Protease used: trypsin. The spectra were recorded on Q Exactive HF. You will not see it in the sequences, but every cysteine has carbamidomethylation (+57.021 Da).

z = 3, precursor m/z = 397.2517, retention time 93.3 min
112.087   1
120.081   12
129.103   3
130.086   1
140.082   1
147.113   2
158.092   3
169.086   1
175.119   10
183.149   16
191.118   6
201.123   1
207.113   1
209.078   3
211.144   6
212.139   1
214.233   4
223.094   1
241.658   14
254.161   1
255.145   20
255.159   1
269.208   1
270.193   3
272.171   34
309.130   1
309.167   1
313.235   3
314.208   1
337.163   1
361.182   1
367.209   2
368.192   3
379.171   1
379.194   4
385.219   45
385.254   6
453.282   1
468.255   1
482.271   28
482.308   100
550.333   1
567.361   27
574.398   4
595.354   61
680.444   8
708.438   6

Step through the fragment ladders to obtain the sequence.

The 3+ precursor ion, m/z 397.2517, has neutral mass 1188.733 Da.

y series (read from the C-terminus; start 19.018, water plus a proton):
y1 175.119: +156.101 = R
y2 272.171: +97.052 = P
y3 385.254: +113.083 = L/I
y4 482.308: +97.054 = P
Beyond the last y ion, up to the whole peptide (MH+): 707.43 = a gap of unknown composition

b ions read from the N-terminal end; the starting point is a proton (1.007):
b2 270.193: +269.186 = a mass that would fit L/I + R
b3 385.219: +115.026 = D
b4 482.271: +97.052 = P
b5 595.354: +113.083 = L/I
b6 708.438: +113.084 = L/I

Reading, N- to C-terminus: [gap 269.186]DPLLPLPR (unresolved stretches are given as masses). Read L as L or I.

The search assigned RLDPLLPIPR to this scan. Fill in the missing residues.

RL weighs 269.185, for the gap of 269.186.
The whole peptide comes to 1188.734 Da, against 1188.733 measured.

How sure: high
Annotated peaks: 175.12 -> y1, 272.17 -> y2, 385.25 -> y3, 482.31 -> y4, 241.66 -> y4++, 270.19 -> b2, 385.22 -> b3, 482.27 -> b4, 595.35 -> b5, 708.44 -> b6, 158.09 -> y1-NH3, 254.16 -> y2-H2O, 255.15 -> y2-NH3, 367.21 -> b3-H2O, 368.19 -> b3-NH3, 567.36 -> a5, 680.44 -> a6, 183.15 -> int(PL-CO), 211.14 -> int(PL), 112.09 -> immonium R-NH3